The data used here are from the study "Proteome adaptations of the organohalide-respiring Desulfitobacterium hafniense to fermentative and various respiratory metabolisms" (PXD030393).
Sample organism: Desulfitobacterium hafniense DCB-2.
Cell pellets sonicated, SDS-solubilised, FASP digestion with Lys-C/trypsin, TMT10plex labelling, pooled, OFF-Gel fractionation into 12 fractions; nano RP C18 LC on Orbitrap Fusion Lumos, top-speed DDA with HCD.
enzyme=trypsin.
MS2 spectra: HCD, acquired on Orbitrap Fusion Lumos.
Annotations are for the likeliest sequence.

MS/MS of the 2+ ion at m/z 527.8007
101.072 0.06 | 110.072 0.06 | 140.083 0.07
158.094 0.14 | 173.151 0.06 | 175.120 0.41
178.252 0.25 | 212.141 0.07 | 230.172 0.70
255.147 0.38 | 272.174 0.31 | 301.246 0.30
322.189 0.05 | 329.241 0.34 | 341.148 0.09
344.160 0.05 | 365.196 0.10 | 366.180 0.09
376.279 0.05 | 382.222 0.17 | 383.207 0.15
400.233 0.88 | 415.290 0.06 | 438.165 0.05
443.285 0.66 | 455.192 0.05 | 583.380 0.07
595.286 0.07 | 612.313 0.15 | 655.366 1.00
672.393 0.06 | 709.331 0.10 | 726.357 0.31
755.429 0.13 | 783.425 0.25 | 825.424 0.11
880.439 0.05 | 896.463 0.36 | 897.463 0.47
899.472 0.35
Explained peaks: 175.12: y1 | 272.17: y2 | 400.23: y3 | 612.31: y5 | 726.36: y6 | 329.24: b1 | 443.29: b2 | 655.37: b4 | 783.43: b5 | 158.09: y1-NH3 | 255.15: y2-NH3 | 382.22: y3-H2O | 383.21: y3-NH3 | 595.29: y5-NH3 | 709.33: y6-NH3 | 301.25: a1 | 415.29: a2 | 755.43: a5 | 341.15: int. PDQ | 455.19: int. NPDQ | 101.07: imm(Q) | 230.17: intact tag
Candidate: (+229.16)-VNPDQPR (confidence 0.99)
Mods: a TMT 6/10/11-plex tag on the N-terminus; Calculated mass: 1053.5770 Da; Explained intensity: 74%; Protein match: ParB-like partition protein (Dhaf_4953, B8G0K9); Residues: 35-41